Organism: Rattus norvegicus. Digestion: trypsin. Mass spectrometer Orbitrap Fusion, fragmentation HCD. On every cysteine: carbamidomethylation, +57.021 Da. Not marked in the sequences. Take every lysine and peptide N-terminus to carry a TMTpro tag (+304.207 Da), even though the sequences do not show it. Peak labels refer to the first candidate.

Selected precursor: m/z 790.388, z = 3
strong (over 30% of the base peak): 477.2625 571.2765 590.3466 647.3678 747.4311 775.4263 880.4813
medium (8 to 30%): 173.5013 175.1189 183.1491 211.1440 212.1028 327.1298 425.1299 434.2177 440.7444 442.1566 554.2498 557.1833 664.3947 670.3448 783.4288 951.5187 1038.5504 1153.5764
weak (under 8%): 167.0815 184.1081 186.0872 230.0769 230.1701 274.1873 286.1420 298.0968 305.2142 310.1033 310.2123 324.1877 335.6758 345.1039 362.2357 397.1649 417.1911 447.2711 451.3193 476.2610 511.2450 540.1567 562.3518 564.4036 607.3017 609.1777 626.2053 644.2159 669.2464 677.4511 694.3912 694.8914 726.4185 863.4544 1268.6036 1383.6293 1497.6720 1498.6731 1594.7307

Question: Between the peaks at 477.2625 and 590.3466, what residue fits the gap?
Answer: The residue matching the gap of 113.0841 is leucine or isoleucine (L/I), residue mass 113.0841.

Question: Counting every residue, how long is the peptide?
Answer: The peptide has 19 residues.

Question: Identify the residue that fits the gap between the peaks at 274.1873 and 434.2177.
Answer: Observed difference: 160.0304. Matching residue: cysteine (C) with carbamidomethylation. Residue mass: 160.0306.

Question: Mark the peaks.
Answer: 175.12 (y1), 274.19 (y2), 434.22 (y3), 571.28 (y4), 286.14 (y4++), 670.34 (y5), 335.68 (y5++), 783.43 (y6), 880.48 (y7), 440.74 (y7++), 951.52 (y8), 476.26 (y8++), 1038.55 (y9), 1153.58 (y10), 1268.60 (y11), 1383.63 (y12), 1497.67 (y13), 1594.73 (y14), 362.24 (b1), 477.26 (b2), 590.35 (b3), 647.37 (b4), 775.43 (b5), 417.19 (y3-NH3), 554.25 (y4-NH3), 863.45 (y7-NH3), 562.35 (a3), 747.43 (a5), 183.15 (int(PL-CO)), 184.11 (int(PN-CO)), 186.09 (int(GQ)), 211.14 (int(PL)), 212.10 (int(PN)), 230.08 (int(ND)), 298.10 (int(HC)), 310.21 (int(PLV)), 327.13 (int(PND)), 345.10 (int(NDD)), 397.16 (int(VHC)), 442.16 (int(PNDD)), 447.27 (int(PLVH)), 557.18 (int(PNDDD)), 607.30 (int(PLVHC)), 644.22 (int(PNDDDS)), 305.21 (cleaved tag), 1498.67 (y13 iso1)

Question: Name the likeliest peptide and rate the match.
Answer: GDIGQPNDDDSAPLVHCVR (firm, 99%)

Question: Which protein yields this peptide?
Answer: Huntingtin (Htt, P51111), residues 639 to 657.

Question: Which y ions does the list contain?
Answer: y1, y2, y3, y4, y5, y6, y7, y8, y9, y10, y11, y12, y13 and y14.